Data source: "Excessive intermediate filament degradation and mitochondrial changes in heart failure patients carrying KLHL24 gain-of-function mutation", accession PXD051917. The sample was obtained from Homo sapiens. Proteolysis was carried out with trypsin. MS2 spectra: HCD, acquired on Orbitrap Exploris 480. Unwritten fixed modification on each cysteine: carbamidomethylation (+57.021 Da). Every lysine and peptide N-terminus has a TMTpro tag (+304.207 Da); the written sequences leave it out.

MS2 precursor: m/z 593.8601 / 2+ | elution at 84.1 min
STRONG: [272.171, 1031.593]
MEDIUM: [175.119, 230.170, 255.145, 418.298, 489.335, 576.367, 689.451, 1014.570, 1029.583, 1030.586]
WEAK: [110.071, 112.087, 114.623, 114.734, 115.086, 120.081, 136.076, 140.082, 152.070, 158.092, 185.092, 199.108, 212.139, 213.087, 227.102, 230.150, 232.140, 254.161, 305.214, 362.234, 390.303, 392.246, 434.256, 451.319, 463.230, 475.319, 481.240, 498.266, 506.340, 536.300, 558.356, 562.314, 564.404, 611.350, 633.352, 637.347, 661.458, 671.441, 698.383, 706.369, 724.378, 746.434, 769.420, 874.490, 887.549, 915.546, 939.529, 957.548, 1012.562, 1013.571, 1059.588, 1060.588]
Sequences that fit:
#1 LASLPEPR, firm
Modified residues: only the fixed ones
Formula: C47[13C]7H92N12[15N]2O15
Monoisotopic mass: 1185.7042 Da
Error: +1.2 ppm
Intensity explained: 54%
From protein: Dystrophin (DMD, P11532)
Location: 1900-1907
Measured neutral mass: 1185.706 Da
Matched peaks: 272.171 = y(2)+, 255.145 = y(2)-NH3+, 175.119 = y(1)+, 576.367 = b(3)+, 418.298 = b(1)+, 689.451 = b(4)+, 489.335 = b(2)+, 305.214 = intact tag, 498.266 = y(4)+, 481.240 = y(4)-NH3+, 915.546 = b(6)+, 769.420 = y(7)+, 390.303 = a(1)+, 158.092 = y(1)-NH3+, 671.441 = b(4)-H2O+, 227.102 = int. PE, 558.356 = b(3)-H2O+, 112.087 = imm R-NH3, 661.458 = a(4)+, 254.161 = y(2)-H2O+, 698.383 = y(6)+, 611.350 = y(5)+, 199.108 = int. PE-CO, 887.549 = a(6)+